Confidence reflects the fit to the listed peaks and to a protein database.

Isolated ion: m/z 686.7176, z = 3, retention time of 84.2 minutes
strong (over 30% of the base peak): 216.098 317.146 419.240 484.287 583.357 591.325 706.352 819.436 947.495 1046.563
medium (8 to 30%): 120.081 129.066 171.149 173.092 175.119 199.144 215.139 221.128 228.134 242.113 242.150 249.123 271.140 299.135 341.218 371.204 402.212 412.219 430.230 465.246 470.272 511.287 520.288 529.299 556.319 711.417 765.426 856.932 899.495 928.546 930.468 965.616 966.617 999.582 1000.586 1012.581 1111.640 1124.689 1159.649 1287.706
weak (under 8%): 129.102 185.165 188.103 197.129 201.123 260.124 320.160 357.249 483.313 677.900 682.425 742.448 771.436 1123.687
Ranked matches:
1. TNTLVK(+114.04)GAIVQIDATPFR [secure, 99%]
Modified residues: a diglycine remnant of ubiquitin on K6 | Chemical formula: C91H152N26O28 | Calculated mass: 2057.1269 Da | Share of listed intensity explained: 74% | Measured neutral mass: 2057.131 Da | Order not shown by the fragments: T1-N2, G7-A8, P16-F17
Fragment assignments: y1 175.119, y3 419.240, y4 520.288, y5 591.325, y6 706.352, y7 819.436, y8 947.495, y9 1046.563, y10 1159.649, y12 1287.706, y13 2+ 765.426, b2 216.098, b3 317.146, b4 430.230, b5 529.299, b6 771.436, b8 899.495, b9 1012.581, b10 1111.640, y3-NH3 402.212, y8-NH3 930.468, y8-H2O 2+ 465.246, b3-H2O 299.135, b4-H2O 412.219, b5-H2O 511.287, a2 188.103, int GA 129.066, int AT 173.092, int TL-H2O 197.129, int TL 215.139, int VQ 228.134, int QI 242.150, int IVQ 341.218, int K(+114.04)GA 371.204, int VK(+114.04)GA 470.272, int K(+114.04)GAI 484.287, imm F 120.081

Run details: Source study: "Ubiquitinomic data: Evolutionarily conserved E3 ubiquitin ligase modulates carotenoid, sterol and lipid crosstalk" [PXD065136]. The sample derives from Phaffia rhodozyma. The study asks how the E3 ubiquitin ligase PTR1 regulates carotenoid, sterol and lipid metabolism in the astaxanthin-producing yeast Xanthophyllomyces dendrorhous. Ubiquitinated peptides from wild-type strain CBS 6938 cells were compared with those from a PTR1-disrupted mutant. Recorded for this sample: strain: CBS 6938; genotype: wild type; material: cells; time: 12 h culture; extract: K-ε-GG ubiquitin remnant peptide enrichment. Proteolysis: trypsin. Fragmentation by HCD; spectra measured on Q Exactive HF-X.